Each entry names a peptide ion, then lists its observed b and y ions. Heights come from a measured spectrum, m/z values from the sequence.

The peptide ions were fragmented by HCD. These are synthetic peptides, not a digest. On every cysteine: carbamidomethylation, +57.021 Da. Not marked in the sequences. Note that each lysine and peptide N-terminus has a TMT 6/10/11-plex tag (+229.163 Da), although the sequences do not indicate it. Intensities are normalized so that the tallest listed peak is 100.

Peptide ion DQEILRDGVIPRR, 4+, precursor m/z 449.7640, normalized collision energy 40
175.119 100 y1
214.640 17 y3²⁺
271.182 8 y4²⁺
345.197 81 b1
349.227 81 y6²⁺
398.919 20 y10³⁺
406.741 16 y7²⁺
428.273 49 y3
473.256 85 b2
484.620 7 y12³⁺
492.787 8 b6²⁺
541.357 24 y4
550.301 43 b7²⁺
578.812 88 b8²⁺
602.298 91 b3
628.346 44 b9²⁺
715.382 20 b4
726.426 9 y12²⁺

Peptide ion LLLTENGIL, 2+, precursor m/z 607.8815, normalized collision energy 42
132.102 10 y1
245.186 4 y2
343.254 64 b1
456.338 100 b2
569.422 80 b3
670.470 50 b4
799.513 53 b5
913.556 36 b6
970.577 48 b7

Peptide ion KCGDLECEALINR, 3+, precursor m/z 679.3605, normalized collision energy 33
175.119 23 y1
289.162 4 y2
294.218 8 b1²⁺
374.233 4 b2²⁺
402.246 8 y3
460.257 100 b4²⁺
515.330 4 y4
516.799 12 b5²⁺
581.321 23 b6²⁺
586.367 15 y5
661.336 8 b7²⁺
715.410 4 y6
725.857 19 b8²⁺
761.376 23 b9²⁺
817.918 12 b10²⁺
875.440 8 y7
931.481 4 b12²⁺
1117.567 12 y9

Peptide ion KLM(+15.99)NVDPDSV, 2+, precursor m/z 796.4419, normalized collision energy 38
205.118 12 y2
320.145 3 y3
417.198 26 y4
530.833 12 b5²⁺
532.225 6 y5
587.428 21 b1
588.347 100 b6²⁺
636.873 6 b7²⁺
694.386 21 b8²⁺
700.512 9 b2
737.902 6 b9²⁺
961.591 6 b4
1175.686 9 b6

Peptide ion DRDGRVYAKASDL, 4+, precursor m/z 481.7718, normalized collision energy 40
132.102 100 y1
247.129 68 y2
251.153 42 b2²⁺
277.154 61 b5³⁺
308.666 58 b3²⁺
310.177 13 b6³⁺
334.161 6 y3
345.197 94 b1
364.531 10 b7³⁺
388.210 10 b8³⁺
415.228 23 b5²⁺
507.296 19 b9³⁺
527.297 26 y12³⁺
530.975 32 b10³⁺
546.293 84 b7²⁺
548.316 26 y8²⁺
559.986 39 b11³⁺
581.812 68 b8²⁺
598.328 61 b12³⁺
616.325 42 b3
654.877 26 y10²⁺
712.391 16 y11²⁺
762.456 13 y5
833.493 13 y6

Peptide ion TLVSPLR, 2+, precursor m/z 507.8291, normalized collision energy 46
175.119 100 y1
288.203 3 y2
331.218 52 b1
385.256 17 y3
444.302 85 b2
472.288 12 y4
543.370 63 b3
571.356 10 y5
630.402 59 b4
684.440 12 y6
727.455 1 b5

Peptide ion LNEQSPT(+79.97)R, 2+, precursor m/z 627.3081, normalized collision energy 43
175.119 89 y1
343.254 62 b1
457.297 70 b2
586.340 100 b3
714.398 89 b4
801.430 71 b5
898.483 7 b6

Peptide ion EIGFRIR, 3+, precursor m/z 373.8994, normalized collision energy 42
175.119 72 y1
222.656 7 y3²⁺
288.203 24 y2
324.701 9 y5²⁺
359.213 100 b1
381.243 24 y6²⁺
444.304 12 y3
472.297 19 b2
529.318 28 b3
648.394 13 y5

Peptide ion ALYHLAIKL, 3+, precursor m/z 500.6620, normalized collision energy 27
357.710 100 b4²⁺
393.786 2 y5²⁺
414.252 48 b5²⁺
449.771 54 b6²⁺
462.316 3 y6²⁺
489.360 33 y2
506.313 11 b7²⁺
577.355 34 b3
602.444 32 y3
673.481 55 y4
714.414 17 b4
786.565 15 y5